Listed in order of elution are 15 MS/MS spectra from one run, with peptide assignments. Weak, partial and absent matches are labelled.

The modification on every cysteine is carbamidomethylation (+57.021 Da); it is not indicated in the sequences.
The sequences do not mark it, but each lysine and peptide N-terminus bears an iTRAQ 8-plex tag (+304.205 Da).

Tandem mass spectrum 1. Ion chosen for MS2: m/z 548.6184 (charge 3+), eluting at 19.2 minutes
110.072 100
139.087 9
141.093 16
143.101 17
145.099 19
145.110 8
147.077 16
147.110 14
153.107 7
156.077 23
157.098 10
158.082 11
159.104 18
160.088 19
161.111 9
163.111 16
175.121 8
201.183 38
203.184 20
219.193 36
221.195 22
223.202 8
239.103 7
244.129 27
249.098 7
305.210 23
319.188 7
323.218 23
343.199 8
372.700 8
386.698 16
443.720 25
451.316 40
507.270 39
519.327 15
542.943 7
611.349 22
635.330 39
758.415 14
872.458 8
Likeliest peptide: SDQHNFCK
Posterior probability: 99%
Close rivals: -
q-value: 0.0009 | From protein: dCTP pyrophosphatase 1 (C7M84_009850, A0A3R7Q9B9) | Precursor neutral mass: 1642.833 Da | Stretches of unproven order: S1-D2
Ions assigned: 110.072 immonium H, 305.210 tag ion, 386.698 b4²⁺, 443.720 b5²⁺, 451.316 y1, 507.270 b2, 542.943 p-NH3³⁺, 611.349 y2, 635.330 b3, 758.415 y3, 872.458 y4

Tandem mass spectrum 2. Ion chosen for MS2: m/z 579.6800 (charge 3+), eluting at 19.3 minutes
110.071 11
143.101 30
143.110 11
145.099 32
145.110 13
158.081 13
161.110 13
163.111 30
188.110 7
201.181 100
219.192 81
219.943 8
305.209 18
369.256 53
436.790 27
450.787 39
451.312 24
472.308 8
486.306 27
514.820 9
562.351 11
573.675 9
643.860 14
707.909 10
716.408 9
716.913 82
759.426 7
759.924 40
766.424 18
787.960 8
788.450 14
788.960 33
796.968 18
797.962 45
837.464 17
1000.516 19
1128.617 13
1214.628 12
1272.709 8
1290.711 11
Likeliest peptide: KYAGEEK
Posterior probability: 99%
Close rivals: -
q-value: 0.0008 | From protein: Ankyrin-2-like (C7M84_009642, A0A423T6A9) | Precursor neutral mass: 1736.018 Da | Stretches of unproven order: none
Ions assigned: 305.209 tag ion, 369.256 b1²⁺, 450.787 b2²⁺, 451.312 y1, 486.306 b3²⁺, 514.820 b4²⁺, 562.351 y2-H2O, 573.675 p-H2O³⁺, 643.860 b6²⁺, 766.424 y4, 837.464 y5, 1000.516 y6

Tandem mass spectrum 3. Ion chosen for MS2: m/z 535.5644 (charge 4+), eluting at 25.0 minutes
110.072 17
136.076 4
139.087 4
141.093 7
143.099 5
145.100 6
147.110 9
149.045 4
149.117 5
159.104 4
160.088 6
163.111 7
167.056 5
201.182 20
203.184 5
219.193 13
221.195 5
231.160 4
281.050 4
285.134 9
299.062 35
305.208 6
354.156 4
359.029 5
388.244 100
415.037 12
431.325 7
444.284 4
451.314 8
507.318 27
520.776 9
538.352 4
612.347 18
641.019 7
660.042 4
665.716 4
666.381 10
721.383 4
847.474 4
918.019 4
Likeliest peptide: RFPGYDKESK
Posterior probability: 90%
Close rivals: -
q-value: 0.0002 | From protein: Large ribosomal subunit protein uL18 (C7M84_023450, A0A3R7MQM8) | Precursor neutral mass: 2138.228 Da | Stretches of unproven order: F2-D6, K7-E8
Ions assigned: 136.076 immonium Y, 231.160 b1²⁺, 451.314 y1, 520.776 b6²⁺, 538.352 y2

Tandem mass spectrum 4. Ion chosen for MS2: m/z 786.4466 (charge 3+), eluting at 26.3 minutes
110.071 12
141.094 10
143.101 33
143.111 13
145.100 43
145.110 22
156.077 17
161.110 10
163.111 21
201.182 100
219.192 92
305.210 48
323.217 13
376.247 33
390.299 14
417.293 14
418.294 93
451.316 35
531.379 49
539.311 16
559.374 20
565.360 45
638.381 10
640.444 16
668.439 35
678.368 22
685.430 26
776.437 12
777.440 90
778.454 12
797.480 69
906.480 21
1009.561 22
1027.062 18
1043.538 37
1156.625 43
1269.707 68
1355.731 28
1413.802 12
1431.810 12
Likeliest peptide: AYVGDTVDDKPHK
Posterior probability: 90%
Close rivals: -
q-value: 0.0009 | From protein: Beta-arrestin-1 (C7M84_004168, A0A3R7QT65) | Precursor neutral mass: 2356.318 Da | Stretches of unproven order: G4-D9, P11-H12
Ions assigned: 110.071 immonium H, 305.210 tag ion, 376.247 b1, 451.316 y1, 539.311 b2, 559.374 y4²⁺, 638.381 b3, 685.430 y3

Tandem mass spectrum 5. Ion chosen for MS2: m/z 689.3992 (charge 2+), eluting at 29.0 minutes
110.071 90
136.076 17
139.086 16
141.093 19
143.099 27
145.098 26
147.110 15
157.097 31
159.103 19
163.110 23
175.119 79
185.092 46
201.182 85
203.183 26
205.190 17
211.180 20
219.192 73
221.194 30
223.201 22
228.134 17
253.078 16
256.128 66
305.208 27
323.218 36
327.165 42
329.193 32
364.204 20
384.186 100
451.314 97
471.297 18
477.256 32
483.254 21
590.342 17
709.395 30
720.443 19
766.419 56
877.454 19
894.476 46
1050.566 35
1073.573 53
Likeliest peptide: SHEYGIIVR
Posterior probability: 60%
Close rivals: SATRAPFPAR 10%
Precursor neutral mass: 1376.784 Da
Ions assigned, assuming the first: 110.071 immonium H, 136.076 immonium Y, 175.119 y1, 720.443 y6

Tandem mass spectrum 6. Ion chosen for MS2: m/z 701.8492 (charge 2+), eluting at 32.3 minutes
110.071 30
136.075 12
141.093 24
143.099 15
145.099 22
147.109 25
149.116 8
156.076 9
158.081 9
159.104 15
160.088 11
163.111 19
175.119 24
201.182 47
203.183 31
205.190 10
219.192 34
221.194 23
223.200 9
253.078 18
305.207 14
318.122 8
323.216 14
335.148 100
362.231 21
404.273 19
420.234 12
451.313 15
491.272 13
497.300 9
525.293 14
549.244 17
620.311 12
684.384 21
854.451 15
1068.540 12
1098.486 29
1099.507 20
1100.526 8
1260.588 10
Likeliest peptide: GYLTDVDCR
Posterior probability: 99%
Close rivals: -
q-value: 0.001 | From protein: Glutamate--cysteine ligase (C7M84_025012, A0A423TZI9) | Precursor neutral mass: 1401.684 Da | Stretches of unproven order: L3-D5, V6-D7
Ions assigned: 136.075 immonium Y, 175.119 y1, 318.122 y2-NH3, 335.148 y2, 362.231 b1, 497.300 a2, 525.293 b2, 549.244 y4, 854.451 b5, 1068.540 b7

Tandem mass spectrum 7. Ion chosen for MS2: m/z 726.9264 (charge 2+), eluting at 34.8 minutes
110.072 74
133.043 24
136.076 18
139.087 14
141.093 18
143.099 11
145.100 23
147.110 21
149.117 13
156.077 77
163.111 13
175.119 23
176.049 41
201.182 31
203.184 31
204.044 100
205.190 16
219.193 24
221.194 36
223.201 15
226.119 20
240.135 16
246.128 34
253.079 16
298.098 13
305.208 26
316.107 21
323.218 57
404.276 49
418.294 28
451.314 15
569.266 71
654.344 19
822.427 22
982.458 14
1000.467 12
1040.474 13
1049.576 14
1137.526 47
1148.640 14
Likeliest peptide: VVEAVEIHPR
Posterior probability: 50%
Close rivals: -
Precursor neutral mass: 1451.838 Da
Ions assigned: 110.072 immonium H, 175.119 y1, 404.276 b1, 1049.576 y9

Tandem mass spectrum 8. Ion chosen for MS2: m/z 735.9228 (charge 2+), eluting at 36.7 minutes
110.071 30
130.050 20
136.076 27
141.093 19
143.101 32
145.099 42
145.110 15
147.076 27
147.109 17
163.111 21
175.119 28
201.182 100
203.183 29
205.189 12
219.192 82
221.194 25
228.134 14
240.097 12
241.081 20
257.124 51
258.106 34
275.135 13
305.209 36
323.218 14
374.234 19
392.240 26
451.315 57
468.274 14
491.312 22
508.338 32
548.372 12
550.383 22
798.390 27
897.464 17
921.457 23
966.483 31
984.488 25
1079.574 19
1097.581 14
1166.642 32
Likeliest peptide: SVWEDVK
Posterior probability: 90%
Close rivals: -
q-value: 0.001 | From protein: Synergin gamma (C7M84_002170, A0A423TRM7) | Precursor neutral mass: 1469.831 Da | Stretches of unproven order: W3-D5
Ions assigned: 305.209 tag ion, 392.240 b1, 451.315 y1, 491.312 b2, 550.383 y2, 921.457 b5

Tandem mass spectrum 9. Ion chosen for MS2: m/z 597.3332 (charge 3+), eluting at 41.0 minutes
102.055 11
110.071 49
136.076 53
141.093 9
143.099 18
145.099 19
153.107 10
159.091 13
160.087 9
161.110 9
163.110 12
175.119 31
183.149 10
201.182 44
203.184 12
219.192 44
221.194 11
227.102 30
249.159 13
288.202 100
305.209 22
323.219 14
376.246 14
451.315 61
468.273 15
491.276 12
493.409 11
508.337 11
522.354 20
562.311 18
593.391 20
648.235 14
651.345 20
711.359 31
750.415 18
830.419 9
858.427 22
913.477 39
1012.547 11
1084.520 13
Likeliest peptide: YNEFPEIAAK
Posterior probability: 99%
Close rivals: -
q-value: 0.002 | Precursor neutral mass: 1788.978 Da | Stretches of unproven order: N2-E3, P5-E6
Ions assigned: 102.055 immonium E, 136.076 immonium Y, 305.209 tag ion, 451.315 y1, 468.273 b1, 522.354 y2, 593.391 y3, 711.359 b3, 858.427 b4, 1084.520 b6

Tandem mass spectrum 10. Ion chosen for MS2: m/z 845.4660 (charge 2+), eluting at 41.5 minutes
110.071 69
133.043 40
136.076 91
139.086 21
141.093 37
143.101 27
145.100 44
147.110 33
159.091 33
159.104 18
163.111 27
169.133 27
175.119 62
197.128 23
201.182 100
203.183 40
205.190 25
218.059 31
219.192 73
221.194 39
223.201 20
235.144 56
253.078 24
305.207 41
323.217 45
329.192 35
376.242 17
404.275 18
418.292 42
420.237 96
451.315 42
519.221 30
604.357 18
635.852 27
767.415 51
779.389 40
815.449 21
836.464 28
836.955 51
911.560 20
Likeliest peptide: DMIDEALLRPGR
Posterior probability: 90%
Close rivals: -
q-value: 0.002 | From protein: Vesicle-fusing ATPase (C7M84_017297, A0A3R7P9S4) | Precursor neutral mass: 1688.917 Da | Stretches of unproven order: M2-D4, E5-R9, P10-G11
Ions assigned: 175.119 y1, 329.192 y3, 420.237 b1, 635.852 y11²⁺, 779.389 b4, 836.464 p-H2O²⁺, 836.955 p-NH3²⁺

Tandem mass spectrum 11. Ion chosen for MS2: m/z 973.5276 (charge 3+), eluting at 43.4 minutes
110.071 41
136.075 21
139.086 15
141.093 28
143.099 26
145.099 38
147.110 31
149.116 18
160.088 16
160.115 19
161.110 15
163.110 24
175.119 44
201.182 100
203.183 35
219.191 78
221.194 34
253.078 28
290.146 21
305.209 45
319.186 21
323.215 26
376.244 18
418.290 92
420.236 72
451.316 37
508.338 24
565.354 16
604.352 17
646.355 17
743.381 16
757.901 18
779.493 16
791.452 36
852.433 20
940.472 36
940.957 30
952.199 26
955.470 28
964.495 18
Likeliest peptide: DGFIDKDDLHDM[+15.9949]LASLGK
Posterior probability: 90%
Close rivals: -
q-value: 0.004 | From protein: Putative myosin regulatory light chain 2 smooth muscle (C7M84_016912, A0A423SLL0) | Precursor neutral mass: 2917.561 Da | Stretches of unproven order: G2-D5, K6-D8, H10-D11, M12-L13, A14-L16
Ions assigned: 110.071 immonium H, 305.209 tag ion, 420.236 b1, 451.316 y1, 508.338 y2, 646.355 y9²⁺, 757.901 b8²⁺, 779.493 y5, 852.433 b5, 940.472 b11²⁺

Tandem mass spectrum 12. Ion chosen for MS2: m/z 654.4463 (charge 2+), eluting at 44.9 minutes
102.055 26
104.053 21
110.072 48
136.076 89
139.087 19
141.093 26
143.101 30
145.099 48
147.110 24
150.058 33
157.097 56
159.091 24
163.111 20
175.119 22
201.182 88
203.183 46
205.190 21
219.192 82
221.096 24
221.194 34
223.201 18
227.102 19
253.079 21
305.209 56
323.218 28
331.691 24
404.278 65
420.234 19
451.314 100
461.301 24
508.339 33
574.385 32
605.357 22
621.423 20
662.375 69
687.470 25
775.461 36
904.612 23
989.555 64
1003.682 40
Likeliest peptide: VGLIIGK
Posterior probability: 99%
Close rivals: -
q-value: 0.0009 | From protein: K Homology domain-containing protein (C7M84_014739, A0A3R7LZ45) | Precursor neutral mass: 1306.878 Da | Stretches of unproven order: none
Ions assigned: 305.209 tag ion, 404.278 b1, 451.314 y1, 461.301 b2, 508.339 y2, 574.385 b3, 621.423 y3, 687.470 b4, 904.612 y6

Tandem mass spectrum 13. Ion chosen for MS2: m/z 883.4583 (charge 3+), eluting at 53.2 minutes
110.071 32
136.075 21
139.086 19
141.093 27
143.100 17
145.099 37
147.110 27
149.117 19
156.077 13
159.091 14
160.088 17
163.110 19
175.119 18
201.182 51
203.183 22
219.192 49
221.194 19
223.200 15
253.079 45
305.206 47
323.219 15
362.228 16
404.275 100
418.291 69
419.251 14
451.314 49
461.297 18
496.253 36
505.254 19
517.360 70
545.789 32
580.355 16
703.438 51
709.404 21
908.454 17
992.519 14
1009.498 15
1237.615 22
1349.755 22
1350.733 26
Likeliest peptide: GETTSQTVELIESM[+15.9949]LEEK
Posterior probability: 90%
Close rivals: -
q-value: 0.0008 | From protein: Projectin (C7M84_009909, A0A3R7SRE5) | Precursor neutral mass: 2647.353 Da | Stretches of unproven order: E2-Q6, V8-E9, L10-L15
Ions assigned: 362.228 b1, 451.314 y1, 580.355 y2, 709.404 y3, 908.454 b6, 1009.498 b7, 1237.615 b9

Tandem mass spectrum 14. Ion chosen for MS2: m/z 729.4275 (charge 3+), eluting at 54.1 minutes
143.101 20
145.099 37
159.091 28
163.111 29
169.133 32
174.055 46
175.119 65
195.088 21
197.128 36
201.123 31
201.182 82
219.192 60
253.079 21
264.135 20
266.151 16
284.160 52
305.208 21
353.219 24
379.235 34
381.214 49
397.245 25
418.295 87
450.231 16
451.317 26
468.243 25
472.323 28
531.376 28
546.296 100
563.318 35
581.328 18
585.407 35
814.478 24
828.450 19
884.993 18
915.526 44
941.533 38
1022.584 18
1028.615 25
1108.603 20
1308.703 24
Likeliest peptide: LISFLSLEENKER
Posterior probability: 90%
Close rivals: -
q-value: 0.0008 | From protein: Putative proteasome activator complex subunit (C7M84_015753, A0A423SPV7) | Precursor neutral mass: 2185.261 Da | Stretches of unproven order: S3-L5, S6-L7, E8-E12
Ions assigned: 175.119 y1, 418.295 b1, 531.376 b2, 828.450 y11²⁺, 884.993 y12²⁺, 1108.603 y6, 1308.703 y8

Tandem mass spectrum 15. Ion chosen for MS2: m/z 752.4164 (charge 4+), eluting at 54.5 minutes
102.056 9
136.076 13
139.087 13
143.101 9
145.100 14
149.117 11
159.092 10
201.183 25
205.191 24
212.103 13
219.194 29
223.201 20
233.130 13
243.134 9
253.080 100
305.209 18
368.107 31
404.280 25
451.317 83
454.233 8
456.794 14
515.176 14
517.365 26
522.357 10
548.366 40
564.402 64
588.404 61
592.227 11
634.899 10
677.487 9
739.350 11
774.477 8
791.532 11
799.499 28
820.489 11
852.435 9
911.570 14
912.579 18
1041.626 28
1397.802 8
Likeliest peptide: VLAPNIEIENPYSEDVQNLLK
Posterior probability: 99%
Close rivals: -
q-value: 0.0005 | From protein: Laminin subunit beta-1 (C7M84_007646, A0A423TBN1) | Precursor neutral mass: 3005.636 Da | Stretches of unproven order: P4-N5, I8-N10, P11-Q17
Ions assigned: 102.056 immonium E, 136.076 immonium Y, 212.103 internal PN, 243.134 internal IE, 404.280 b1, 451.317 y1, 454.233 internal PNIE, 517.365 b2, 564.402 y2, 588.404 b3, 592.227 internal PYSED, 677.487 y3, 791.532 y4, 799.499 b5, 912.579 b6, 1041.626 b7, 1397.802 b10

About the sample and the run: Derived from Penaeus vannamei. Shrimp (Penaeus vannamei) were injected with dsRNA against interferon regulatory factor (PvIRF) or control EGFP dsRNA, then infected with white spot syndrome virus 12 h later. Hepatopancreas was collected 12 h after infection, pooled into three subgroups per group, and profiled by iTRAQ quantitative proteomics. Conditions of this sample: material: hepatopancreas; treatment: white spot syndrome virus infection; time: 12 h post infection. Digestion was done with trypsin. Measured on Q Exactive HF.